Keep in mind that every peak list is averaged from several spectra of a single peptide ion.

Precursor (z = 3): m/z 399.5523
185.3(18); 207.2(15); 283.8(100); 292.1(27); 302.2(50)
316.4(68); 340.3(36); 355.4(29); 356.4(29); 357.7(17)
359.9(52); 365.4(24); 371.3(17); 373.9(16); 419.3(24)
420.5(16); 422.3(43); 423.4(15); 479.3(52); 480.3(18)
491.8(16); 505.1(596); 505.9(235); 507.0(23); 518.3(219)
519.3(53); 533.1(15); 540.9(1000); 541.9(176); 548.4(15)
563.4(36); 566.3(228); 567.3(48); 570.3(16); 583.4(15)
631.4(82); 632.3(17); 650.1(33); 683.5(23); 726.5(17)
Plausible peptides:
* DRFVISGGAFK [confident]
Modifications: none
Bond coverage: 7 of 10
Taxon: Schizosaccharomyces pombe
Order not shown by the fragments: R2-F3, A9-K11
Fragment annotation: 540.9: y10++ | 566.3: y6 | 518.3: b4 | 283.8: y6++ | 631.4: b5 | 316.4: b5++ | 519.3: b4 isotope | 359.9: b6++ | 479.3: y5 | 567.3: y6 isotope | 422.3: y4 | 340.3: y7++ | 365.4: y3 | 419.3: b3 | 480.3: y5 isotope | 632.3: b5 isotope | 423.4: y4 isotope

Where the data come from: Source organism: Schizosaccharomyces pombe. The peptide ions were fragmented by CID. Fragments were measured at unit resolution, so match them within 0.5 m/z.